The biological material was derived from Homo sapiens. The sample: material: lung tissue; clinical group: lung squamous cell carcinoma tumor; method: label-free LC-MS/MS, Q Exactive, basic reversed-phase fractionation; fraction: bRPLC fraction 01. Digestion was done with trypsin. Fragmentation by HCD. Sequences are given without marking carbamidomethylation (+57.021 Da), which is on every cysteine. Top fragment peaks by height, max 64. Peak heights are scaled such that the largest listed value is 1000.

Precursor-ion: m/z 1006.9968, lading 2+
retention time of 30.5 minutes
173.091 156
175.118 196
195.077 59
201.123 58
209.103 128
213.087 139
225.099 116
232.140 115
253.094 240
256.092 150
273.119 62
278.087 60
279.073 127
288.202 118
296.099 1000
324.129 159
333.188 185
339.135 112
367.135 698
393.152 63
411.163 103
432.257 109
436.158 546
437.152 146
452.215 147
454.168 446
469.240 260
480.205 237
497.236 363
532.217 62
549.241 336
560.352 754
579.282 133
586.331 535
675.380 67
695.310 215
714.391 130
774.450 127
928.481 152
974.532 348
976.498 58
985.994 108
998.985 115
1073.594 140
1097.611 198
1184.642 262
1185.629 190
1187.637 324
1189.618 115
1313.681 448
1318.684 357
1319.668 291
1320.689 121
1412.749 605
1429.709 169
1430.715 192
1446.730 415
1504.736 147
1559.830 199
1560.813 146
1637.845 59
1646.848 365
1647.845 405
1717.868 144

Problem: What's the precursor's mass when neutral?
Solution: Take the m/z, subtract 1.00728, multiply what remains by 2, and you get 2011.979 Da.

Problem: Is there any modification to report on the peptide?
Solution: Affirmative: carbamylation on the N-terminus.

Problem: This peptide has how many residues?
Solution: It contains 18 residues.

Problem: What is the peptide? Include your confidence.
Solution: [Carbamyl]-DHASIQMNVAEVDKVTGR (confidence 99%)

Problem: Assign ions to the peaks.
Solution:
| m/z | ion |
|---|---|
| 175.118 | y1 |
| 232.140 | y2 |
| 333.188 | y3 |
| 432.257 | y4 |
| 560.352 | y5 |
| 675.380 | y6 |
| 774.450 | y7 |
| 974.532 | y9 |
| 1073.594 | y10 |
| 1187.637 | y11 |
| 1318.684 | y12 |
| 1446.730 | y13 |
| 1559.830 | y14 |
| 1646.848 | y15 |
| 1717.868 | y16 |
| 296.099 | b2 |
| 367.135 | b3 |
| 454.168 | b4 |
| 695.310 | b6 |
| 1429.709 | y13-NH3 |
| 278.087 | b2-H2O |
| 436.158 | b4-H2O |
| 549.241 | b5-H2O |
| 339.135 | a3 |
| 201.123 | int. SI |
| 209.103 | int. HA |
| 1430.715 | y13-NH3 iso1 |
| 1647.845 | y15 iso1 |

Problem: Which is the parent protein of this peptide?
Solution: Small ribosomal subunit protein eS21 (RPS21, P63220), residues 28 to 45.

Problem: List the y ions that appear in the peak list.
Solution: y1, y2, y3, y4, y5, y6, y7, y9, y10, y11, y12, y13, y14, y15 and y16.

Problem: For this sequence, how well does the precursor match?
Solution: That is an error of +2.2 ppm, since the calculated m/z is 1006.9945.